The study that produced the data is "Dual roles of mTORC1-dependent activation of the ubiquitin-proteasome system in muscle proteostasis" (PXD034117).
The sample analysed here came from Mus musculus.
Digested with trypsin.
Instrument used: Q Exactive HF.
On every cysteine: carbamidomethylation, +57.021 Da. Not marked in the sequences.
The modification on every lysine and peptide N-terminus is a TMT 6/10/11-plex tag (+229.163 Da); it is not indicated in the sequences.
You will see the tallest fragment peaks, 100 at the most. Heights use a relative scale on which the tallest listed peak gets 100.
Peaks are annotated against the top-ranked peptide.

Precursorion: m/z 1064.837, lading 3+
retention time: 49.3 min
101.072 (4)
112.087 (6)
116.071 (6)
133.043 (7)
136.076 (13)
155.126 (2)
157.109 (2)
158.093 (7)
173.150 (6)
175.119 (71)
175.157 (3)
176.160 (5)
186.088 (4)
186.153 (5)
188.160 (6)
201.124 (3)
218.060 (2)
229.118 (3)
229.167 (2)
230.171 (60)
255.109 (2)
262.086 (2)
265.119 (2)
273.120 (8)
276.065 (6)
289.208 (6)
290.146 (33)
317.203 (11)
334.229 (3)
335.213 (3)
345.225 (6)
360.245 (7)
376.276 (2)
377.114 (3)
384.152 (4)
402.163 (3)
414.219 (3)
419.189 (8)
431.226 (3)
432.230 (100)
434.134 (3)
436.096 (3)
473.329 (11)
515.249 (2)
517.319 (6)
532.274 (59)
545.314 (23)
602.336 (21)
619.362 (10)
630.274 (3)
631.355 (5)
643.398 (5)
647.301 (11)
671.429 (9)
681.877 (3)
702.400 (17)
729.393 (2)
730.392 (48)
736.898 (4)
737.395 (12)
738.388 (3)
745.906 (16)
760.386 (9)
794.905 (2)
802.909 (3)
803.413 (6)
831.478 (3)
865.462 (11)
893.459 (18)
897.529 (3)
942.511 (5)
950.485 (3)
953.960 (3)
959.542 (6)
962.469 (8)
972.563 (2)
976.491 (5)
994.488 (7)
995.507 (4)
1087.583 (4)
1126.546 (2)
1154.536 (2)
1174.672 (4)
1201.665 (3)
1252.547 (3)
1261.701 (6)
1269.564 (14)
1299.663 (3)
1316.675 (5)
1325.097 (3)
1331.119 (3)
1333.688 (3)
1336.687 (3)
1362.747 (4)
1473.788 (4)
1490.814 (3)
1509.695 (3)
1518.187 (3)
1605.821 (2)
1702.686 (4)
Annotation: 175.119 is y1, 290.146 is y2, 419.189 is y3, 532.274 is y4, 647.301 is y5, 760.386 is y6, 1174.672 is y8, 1261.701 is y9, 631.355 is y9²⁺, 1362.747 is y10, 681.877 is y10²⁺, 1490.814 is y11, 745.906 is y11²⁺, 1605.821 is y12, 803.413 is y12²⁺, 962.469 is y15²⁺, 317.203 is b1, 432.230 is b2, 545.314 is b3, 602.336 is b4, 730.392 is b5, 893.459 is b6, 1154.536 is b8, 1269.564 is b9, 1702.686 is b13, 1331.119 is b20²⁺, 1509.695 is b23²⁺, 157.109 is y1-H2O, 158.093 is y1-NH3, 273.120 is y2-NH3, 402.163 is y3-NH3, 515.249 is y4-NH3, 630.274 is y5-NH3, 1473.788 is y11-NH3, 736.898 is y11-H2O²⁺, 737.395 is y11-NH3²⁺, 794.905 is y12-NH3²⁺, 953.960 is y15-NH3²⁺, 414.219 is b2-H2O, 976.491 is b7-H2O, 1252.547 is b9-NH3, 289.208 is a1, 517.319 is a3, 702.400 is a5, 865.462 is a6, 1126.546 is a8, 186.088 is internal GQ, 201.124 is internal DI-CO, 218.060 is internal CG, 229.118 is internal DI, 262.086 is internal TC, 265.119 is internal YT, 276.065 is internal CD, 377.114 is internal TCD, 434.134 is internal DCGT, 436.096 is internal CDC, 643.398 is internal GKLD, 101.072 is Q immonium, 112.087 is R-NH3 immonium, 133.043 is C(cam) immonium, 136.076 is Y immonium, 230.171 is tag ion
Putative IDs:
#1 SDIGQYTCDCGTDQTSGKLDIEDR, near certain, 99%
Formula: C124[13C]8H212N34[15N]2O51S2; Calculated mass: 3191.4753 Da; Intensity explained: 82%; Backbone bonds with an ion: 19 of 23; Neutral mass: 3191.489 Da; Order not shown by the fragments: T7-C8, C10-T12, G17-K18